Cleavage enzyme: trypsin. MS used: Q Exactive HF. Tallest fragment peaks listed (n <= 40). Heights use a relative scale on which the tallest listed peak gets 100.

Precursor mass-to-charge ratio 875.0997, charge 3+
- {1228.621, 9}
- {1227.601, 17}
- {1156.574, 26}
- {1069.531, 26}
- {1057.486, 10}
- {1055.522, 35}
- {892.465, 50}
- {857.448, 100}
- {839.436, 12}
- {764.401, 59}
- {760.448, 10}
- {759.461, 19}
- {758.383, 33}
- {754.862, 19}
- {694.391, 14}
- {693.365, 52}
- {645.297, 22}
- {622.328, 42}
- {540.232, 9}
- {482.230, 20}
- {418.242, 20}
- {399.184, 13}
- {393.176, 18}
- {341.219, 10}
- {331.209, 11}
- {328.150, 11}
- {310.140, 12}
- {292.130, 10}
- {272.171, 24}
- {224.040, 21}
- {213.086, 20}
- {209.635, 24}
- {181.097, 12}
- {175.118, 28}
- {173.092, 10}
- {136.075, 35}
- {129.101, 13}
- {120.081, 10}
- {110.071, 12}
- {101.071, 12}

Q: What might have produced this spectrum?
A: SVSAHYLVPDPTEATYQAAGFSGVR 0.99

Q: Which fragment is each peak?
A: imm. Q (101.071); imm. H (110.071); imm. F (120.081); imm. Y (136.075); AT internal (173.092); y1 (175.118); PD internal (213.086); YQ internal (292.130); PDP internal (310.140); PTE internal (328.150); y3 (331.209); TYQ internal (393.176); PTEA internal (399.184); y4 (418.242); b5 (482.230); PDPTE internal (540.232); y6 (622.328); b6 (645.297); y7 (693.365); b7 (758.383); y8 (764.401); b8-H2O (839.436); b8 (857.448); y9 (892.465); y10 (1055.522); b10 (1069.531); y11 (1156.574); y12 (1227.601)

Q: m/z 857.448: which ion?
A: The identity of the m/z 857.448 peak is b8: the first 8 residues (SVSAHYLV), charge 1+.

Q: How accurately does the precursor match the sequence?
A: Using the theoretical m/z of 875.0978, one obtains an error of +2.2 ppm.

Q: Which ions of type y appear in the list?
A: y1, y3, y4, y6, y7, y8, y9, y10, y11 and y12.